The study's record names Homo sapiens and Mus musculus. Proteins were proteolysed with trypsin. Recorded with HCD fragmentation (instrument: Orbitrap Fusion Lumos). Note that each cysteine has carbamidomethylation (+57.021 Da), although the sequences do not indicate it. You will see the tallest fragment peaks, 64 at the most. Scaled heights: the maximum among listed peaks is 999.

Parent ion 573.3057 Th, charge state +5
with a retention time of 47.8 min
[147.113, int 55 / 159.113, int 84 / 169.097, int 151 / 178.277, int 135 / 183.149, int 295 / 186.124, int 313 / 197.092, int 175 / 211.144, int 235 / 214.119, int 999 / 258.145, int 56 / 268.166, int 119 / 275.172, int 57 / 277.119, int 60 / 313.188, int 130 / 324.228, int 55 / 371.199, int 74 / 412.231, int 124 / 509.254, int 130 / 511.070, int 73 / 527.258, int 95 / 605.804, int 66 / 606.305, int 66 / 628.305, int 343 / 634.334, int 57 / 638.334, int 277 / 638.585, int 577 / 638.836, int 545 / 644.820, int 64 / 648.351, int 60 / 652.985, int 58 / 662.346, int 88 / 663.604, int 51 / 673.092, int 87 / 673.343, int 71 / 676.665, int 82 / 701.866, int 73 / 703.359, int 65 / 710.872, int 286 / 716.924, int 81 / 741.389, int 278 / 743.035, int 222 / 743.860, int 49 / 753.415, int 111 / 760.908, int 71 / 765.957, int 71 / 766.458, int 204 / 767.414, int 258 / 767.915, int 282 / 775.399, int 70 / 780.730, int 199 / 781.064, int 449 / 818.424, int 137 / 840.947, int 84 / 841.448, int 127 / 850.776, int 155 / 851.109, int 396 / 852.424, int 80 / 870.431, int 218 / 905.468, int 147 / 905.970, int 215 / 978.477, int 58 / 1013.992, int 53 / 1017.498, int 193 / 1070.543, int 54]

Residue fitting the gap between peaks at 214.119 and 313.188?
A residue mass of 99.068, that of valine (V), matches the observed gap of 99.069.

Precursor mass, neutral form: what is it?
From (m/z − 1.00728) × 5 we get 2861.492 Da.

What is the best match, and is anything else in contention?
VNVPLISLAHDRCISGIFELTDHQK [0.99]

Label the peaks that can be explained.
214.119 b2, 781.064 y20+++ iso1, 851.109 y22+++ iso1, 628.305 y5, 186.124 a2, 741.389 y6, 743.035 y19+++, 870.431 y7, 780.730 y20+++, 1017.498 y8, 197.092 b2-NH3, 850.776 y22+++, 818.424 y21+++, 313.188 b3, 509.254 y8++, 412.231 y3, 527.258 y4, 852.424 y14++, 371.199 y6++, 978.477 y16++, 275.172 y2, 258.145 y2-NH3, 324.228 int(PLI), 147.113 y1, 1070.543 y18++, 1013.992 y17++